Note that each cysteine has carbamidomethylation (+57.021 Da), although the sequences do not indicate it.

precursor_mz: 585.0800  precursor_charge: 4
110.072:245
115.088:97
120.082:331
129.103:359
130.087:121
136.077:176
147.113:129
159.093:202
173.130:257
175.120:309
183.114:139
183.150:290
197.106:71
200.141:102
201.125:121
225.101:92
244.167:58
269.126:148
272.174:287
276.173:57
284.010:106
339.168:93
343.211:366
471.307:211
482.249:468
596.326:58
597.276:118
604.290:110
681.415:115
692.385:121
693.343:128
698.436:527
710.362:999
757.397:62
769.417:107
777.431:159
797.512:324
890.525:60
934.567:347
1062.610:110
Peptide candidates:
1. LDGRPGNPLQNLQHVNLKAPR (very high, 99%)
Chemical formula: C101H169N35O29 | Precursor error: +3.6 ppm | Backbone bonds with an ion: 9 of 20 | From protein: TBC1 domain family member 14 (TBC1D14, Q9P2M4) | Protein positions: 19-39 | Protein's organism: Homo sapiens | Neutral mass: 2336.291 Da | Order not shown by the fragments: L1-G6, P8-Q13, N16-L17
Ions assigned:
  175.120 y1
  272.174 y2
  343.211 y3
  471.307 y4
  698.436 y6
  797.512 y7
  934.567 y8
  596.326 b6
  710.362 b7
  681.415 y6-NH3
  693.343 b7-NH3
  201.125 a2
  200.141 KA internal
  269.126 PGN internal
  110.072 imm(H)

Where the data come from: Sample organism: Homo sapiens. How were the ions fragmented? By HCD.